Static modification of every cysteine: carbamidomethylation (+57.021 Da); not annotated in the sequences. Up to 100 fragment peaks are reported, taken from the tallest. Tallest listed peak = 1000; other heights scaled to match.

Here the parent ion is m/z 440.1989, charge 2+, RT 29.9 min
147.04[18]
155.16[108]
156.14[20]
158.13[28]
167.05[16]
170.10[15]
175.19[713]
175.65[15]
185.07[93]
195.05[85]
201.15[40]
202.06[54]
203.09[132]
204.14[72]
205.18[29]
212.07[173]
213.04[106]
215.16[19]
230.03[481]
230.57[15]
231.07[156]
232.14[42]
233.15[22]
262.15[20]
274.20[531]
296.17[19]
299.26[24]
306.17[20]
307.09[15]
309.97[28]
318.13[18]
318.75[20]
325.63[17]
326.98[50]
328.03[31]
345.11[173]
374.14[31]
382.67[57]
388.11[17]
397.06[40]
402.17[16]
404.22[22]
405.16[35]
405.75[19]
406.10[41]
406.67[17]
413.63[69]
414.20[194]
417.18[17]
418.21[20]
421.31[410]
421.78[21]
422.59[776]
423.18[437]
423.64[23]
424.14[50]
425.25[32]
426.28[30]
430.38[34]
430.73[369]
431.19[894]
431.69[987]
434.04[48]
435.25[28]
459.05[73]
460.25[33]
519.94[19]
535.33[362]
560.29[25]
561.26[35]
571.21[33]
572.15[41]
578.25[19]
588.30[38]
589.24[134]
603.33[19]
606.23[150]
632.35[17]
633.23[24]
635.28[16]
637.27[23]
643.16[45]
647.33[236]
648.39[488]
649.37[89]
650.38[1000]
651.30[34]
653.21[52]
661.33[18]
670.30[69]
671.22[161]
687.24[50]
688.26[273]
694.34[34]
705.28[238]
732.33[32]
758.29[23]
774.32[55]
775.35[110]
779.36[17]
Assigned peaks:
175.19 y1 +R
274.20 y2 +V
421.31 y3 +F
535.33 y4 +N
650.38 y5 +D
230.03 b2 +DN
345.11 b3 +D
606.23 b5 +NF
705.28 b6 +V
158.13 y1-NH3
404.22 y3-NH3
212.07 b2-H2O
588.30 b5-H2O
589.24 b5-NH3
687.24 b6-H2O
688.26 b6-NH3
202.06 a2
431.69 parent-H2O^2
651.30 y5 isotope
Plausible peptides:
* DNDNFVR (prob. 99%)
Mods: none; Chemical formula: C36H54N12O14; Precursor error: -5.7 ppm; Explained intensity: 48%; Bonds covered: 5 of 6; Neutral mass: 878.383 Da; Stretches of unproven order: D1-N2

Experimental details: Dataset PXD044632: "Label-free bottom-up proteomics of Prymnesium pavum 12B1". The sample originates from Prymnesium parvum. Experimental condition: strain: 12B1; material: lyophilized cell pellet; extract: tryptic peptides (urea/SDS lysate). The peptides come from proteins digested with trypsin. Peptides were fragmented with CID and the spectra were recorded on Orbitrap Fusion. The fragment scans are low resolution (about ±0.5 m/z).